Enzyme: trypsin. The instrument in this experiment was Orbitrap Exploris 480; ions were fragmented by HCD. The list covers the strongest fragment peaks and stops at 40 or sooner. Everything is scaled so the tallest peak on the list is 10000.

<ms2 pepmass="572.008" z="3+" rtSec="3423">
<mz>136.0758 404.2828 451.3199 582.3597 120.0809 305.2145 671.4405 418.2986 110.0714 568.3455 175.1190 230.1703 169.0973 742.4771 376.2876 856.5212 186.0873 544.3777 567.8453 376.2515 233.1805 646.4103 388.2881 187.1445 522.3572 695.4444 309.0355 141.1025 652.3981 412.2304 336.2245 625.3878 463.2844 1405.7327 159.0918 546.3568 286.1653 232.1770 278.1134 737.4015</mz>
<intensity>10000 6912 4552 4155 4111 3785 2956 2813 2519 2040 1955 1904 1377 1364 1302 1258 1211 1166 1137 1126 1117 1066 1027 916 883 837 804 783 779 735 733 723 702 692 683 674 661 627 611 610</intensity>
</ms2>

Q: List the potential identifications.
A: (tmtpro)-VPAVANYIMK(tmtpro)
ID confidence: 0.99

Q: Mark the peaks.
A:
451.32	y1
582.36	y2
695.44	y3
404.28	b1
671.44	b4
742.48	b5
856.52	b6
376.29	a1
544.38	a3
141.10	internal PA-CO
169.10	internal PA
186.09	internal AN
278.11	internal NY
136.08	Imm-Y
305.21	intact tag